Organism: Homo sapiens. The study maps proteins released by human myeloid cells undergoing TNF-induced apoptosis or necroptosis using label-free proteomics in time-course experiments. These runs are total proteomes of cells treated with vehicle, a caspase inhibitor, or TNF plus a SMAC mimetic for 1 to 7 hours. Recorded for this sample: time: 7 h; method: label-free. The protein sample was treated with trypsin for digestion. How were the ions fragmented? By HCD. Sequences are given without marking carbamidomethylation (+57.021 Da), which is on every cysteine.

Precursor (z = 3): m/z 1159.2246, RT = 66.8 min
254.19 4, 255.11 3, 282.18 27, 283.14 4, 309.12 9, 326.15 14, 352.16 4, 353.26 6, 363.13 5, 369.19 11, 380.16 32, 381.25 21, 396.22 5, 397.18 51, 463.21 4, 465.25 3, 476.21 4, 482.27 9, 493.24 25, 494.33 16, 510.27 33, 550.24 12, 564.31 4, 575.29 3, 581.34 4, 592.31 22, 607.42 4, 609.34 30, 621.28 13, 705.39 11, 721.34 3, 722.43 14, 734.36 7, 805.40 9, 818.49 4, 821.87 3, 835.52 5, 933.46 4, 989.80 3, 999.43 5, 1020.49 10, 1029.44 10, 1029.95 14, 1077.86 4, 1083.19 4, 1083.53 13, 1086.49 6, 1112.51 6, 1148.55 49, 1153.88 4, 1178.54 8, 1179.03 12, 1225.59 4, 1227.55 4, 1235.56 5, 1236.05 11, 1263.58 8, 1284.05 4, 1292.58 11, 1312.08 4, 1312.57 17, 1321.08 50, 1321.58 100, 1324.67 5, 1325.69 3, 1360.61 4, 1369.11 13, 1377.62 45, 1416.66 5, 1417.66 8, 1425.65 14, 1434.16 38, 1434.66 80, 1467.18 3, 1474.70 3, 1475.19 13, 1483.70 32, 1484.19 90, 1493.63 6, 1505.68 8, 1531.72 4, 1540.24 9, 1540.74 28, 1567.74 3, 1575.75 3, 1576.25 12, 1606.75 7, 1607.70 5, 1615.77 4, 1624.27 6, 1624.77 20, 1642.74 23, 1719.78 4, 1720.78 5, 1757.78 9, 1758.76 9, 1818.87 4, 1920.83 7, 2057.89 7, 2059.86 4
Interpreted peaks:
y3 463.21
y4 550.24
y5 621.28
y6 734.36
y7 805.40
y8 933.46
y9 1020.49
y11 1148.55
y12 1263.58
y13 1377.62
y14 1505.68
y15 1642.74
y15(2+) 821.87
y16 1757.78
y17 1920.83
y18 2057.89
y18(2+) 1029.44
y21(2+) 1178.54
y22(2+) 1235.56
y23(2+) 1292.58
y24(2+) 1321.08
y26(2+) 1434.16
y27(2+) 1483.70
y28(2+) 1540.24
y29(2+) 1575.75
y30(2+) 1624.27
y30(3+) 1083.19
b3 326.15
b4 397.18
b5 510.27
b6 609.34
b7 722.43
b8 835.52
y13-NH3 1360.61
y23-NH3(2+) 1284.05
y24-H2O(2+) 1312.08
y24-NH3(2+) 1312.57
y25-NH3(2+) 1369.11
y26-NH3(2+) 1425.65
y27-H2O(2+) 1474.70
y27-NH3(2+) 1475.19
y28-NH3(2+) 1531.72
y30-NH3(2+) 1615.77
b3-NH3 309.12
b4-NH3 380.16
b5-NH3 493.24
b6-NH3 592.31
b7-NH3 705.39
b8-NH3 818.49
a4 369.19
a5 482.27
a6 581.34
internal-PAI 282.18
internal-NPA 283.14
internal-PAIV 381.25
internal-NPAI 396.22
internal-PAIVI 494.33
internal-PAIVII 607.42
y18(2+) iso1 1029.95
y30(3+) iso1 1083.53
y22(2+) iso1 1236.05
y24(2+) iso1 1321.58
y26(2+) iso1 1434.66
y27(2+) iso1 1484.19
y28(2+) iso1 1540.74
y30(2+) iso1 1624.77
Potential peptides:
1. NNPAIVIIGNNGQIHYDHQNDGASQALASCQR (99%)
Modified residues: only the fixed ones
Chemical formula: C144H227N49O50S
Precursor mass error: +2.1 ppm
Matched intensity: 87%
Cleavages seen: 25 of 31
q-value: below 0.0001
Protein: Protein ERGIC-53 (LMAN1, P49257)
Position in protein: 161-192